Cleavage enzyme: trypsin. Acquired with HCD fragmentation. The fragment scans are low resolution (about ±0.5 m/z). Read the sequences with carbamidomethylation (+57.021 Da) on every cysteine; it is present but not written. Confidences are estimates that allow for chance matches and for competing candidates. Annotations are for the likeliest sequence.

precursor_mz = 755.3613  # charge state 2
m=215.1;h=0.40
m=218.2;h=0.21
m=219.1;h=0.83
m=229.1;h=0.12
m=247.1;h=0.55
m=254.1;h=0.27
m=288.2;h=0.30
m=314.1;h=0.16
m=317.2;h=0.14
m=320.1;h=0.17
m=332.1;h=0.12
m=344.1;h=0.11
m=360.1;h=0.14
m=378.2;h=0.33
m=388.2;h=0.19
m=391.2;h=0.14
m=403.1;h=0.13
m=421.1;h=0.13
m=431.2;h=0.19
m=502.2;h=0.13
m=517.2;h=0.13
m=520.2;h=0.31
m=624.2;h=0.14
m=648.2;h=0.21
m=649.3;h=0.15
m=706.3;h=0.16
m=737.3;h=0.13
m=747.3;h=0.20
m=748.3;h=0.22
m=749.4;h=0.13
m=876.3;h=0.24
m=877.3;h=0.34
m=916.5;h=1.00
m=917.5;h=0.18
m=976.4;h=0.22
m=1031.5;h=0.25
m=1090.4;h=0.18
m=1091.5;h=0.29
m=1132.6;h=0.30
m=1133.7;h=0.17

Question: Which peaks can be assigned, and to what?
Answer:
  520.2 y4
  706.3 y6 +AD
  916.5 y8 +PI
  1031.5 y9 +D
  1132.6 y10 +T
  247.1 b2 +M(ox)V
  378.2 b3 +M
  502.2 y4-H2O
  229.1 b2-H2O
  360.1 b3-H2O
  219.1 a2
  917.5 y8 iso1
  1133.7 y10 iso1

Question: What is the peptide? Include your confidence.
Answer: M(ox)VMTDPIADMLTR, highly likely

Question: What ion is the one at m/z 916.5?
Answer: You are looking at y8 at m/z 916.5, which corresponds to the last 8 residues (PIADMLTR), charge 1+.